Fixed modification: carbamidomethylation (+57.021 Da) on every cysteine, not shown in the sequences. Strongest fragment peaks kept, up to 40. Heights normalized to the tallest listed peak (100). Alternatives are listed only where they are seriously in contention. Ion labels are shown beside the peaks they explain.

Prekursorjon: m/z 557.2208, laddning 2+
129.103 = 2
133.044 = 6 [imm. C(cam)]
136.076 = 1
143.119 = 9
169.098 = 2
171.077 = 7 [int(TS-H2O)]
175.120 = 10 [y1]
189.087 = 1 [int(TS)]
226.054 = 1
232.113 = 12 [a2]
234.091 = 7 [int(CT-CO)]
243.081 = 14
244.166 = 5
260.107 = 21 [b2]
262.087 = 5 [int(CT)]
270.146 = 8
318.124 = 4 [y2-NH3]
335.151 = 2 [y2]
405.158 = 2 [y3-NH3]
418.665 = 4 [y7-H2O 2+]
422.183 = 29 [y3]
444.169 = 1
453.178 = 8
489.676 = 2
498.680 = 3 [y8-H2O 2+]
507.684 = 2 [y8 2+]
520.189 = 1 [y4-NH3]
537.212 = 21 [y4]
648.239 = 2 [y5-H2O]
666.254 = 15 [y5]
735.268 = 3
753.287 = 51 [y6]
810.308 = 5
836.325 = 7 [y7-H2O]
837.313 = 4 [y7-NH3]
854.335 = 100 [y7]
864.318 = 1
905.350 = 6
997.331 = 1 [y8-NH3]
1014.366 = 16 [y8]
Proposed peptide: VCTSEDSCR
Confidence in the match: 0.99
Elemental formula: C40H68N14O19S2 | Calculated monoisotopic mass: 1112.4227 Da | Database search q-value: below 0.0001 | Precursor neutral mass: 1112.427 Da | Residues whose order the peaks leave open: none

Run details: Sample organism: Arabidopsis thaliana. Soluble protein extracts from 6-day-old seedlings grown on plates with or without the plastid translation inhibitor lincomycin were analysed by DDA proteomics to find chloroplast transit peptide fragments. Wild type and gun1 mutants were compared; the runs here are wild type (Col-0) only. Sample details: strain: Col-0; genotype: wild type; material: seedlings (cotyledons); treatment: none (no lincomycin); time: 6 days after sowing; extract: soluble protein fraction. The digestion used trypsin. The experiment used Q Exactive as its mass spectrometer.